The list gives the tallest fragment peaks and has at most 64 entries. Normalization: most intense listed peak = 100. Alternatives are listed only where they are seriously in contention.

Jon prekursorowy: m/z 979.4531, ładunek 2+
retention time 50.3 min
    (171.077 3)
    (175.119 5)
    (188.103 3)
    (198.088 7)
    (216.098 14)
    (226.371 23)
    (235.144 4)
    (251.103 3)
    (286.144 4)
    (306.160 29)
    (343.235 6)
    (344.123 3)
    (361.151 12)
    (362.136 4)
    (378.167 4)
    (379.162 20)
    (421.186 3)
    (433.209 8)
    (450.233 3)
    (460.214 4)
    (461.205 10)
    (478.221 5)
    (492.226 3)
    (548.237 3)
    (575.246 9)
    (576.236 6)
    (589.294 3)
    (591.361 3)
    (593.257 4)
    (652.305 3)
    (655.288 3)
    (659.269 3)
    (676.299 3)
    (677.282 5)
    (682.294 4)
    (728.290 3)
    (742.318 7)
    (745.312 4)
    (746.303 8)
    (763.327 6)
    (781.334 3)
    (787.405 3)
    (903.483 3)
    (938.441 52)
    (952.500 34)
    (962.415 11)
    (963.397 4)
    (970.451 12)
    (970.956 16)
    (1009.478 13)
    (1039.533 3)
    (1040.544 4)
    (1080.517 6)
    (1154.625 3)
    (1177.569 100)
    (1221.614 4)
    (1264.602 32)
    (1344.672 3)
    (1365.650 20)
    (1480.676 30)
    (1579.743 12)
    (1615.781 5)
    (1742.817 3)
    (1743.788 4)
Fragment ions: 175.119 [y1+], 188.103 [a2+], 198.088 [b2-H2O+], 216.098 [b2+], 251.103 [int. SY], 306.160 [y2+], 361.151 [b3-H2O+], 362.136 [b3-NH3+], 378.167 [int. YVD], 379.162 [b3+], 421.186 [y3+], 461.205 [b4-NH3+], 492.226 [y4+], 575.246 [b5-H2O+], 576.236 [b5-NH3+], 589.294 [y11++], 593.257 [b5+], 655.288 [y5+], 676.299 [b6-H2O+], 677.282 [b6-NH3+], 742.318 [y6+], 763.327 [b7-H2O+], 781.334 [b7+], 938.441 [y8+], 970.451 [prec-H2O++], 970.956 [prec-H2O++ M+1], 1009.478 [y9+], 1080.517 [y10+], 1177.569 [y11+], 1264.602 [y12+], 1365.650 [y13+], 1480.676 [y14+], 1579.743 [y15+], 1742.817 [y16+]
Best hit: QSYVDTSPAAPVSYADMR
Assignment confidence: confident
Modified residues: none
Formula: C84H128N22O30S
Precursor error: +1.5 ppm
Matched intensity: 73%
Source protein: Insulin receptor substrate 1 (IRS1, P35568)
Position in protein: 999-1016
Precursor neutral mass: 1956.892 Da
Order not shown by the fragments: Q1-S2, P11-V12

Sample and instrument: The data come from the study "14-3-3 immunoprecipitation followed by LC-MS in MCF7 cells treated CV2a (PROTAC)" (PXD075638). The sample comes from Homo sapiens. The study tests whether a molecular glue-based PROTAC (CV2a), linking a 14-3-3/ERα stabilizer to a VHL ligand, stabilizes the 14-3-3/ERα complex in cells. MCF7 cells were treated with vehicle (DMSO) or 10 µM CV2a for 6 or 24 h, and endogenous 14-3-3 was immunoprecipitated and its interactors were profiled by label-free LC-MS/MS. Recorded for this sample: strain: MCF7; material: cells; extract: pan-14-3-3 immunoprecipitation. Digestion enzyme: trypsin. Spectra from Orbitrap Exploris 480, fragmentation method HCD.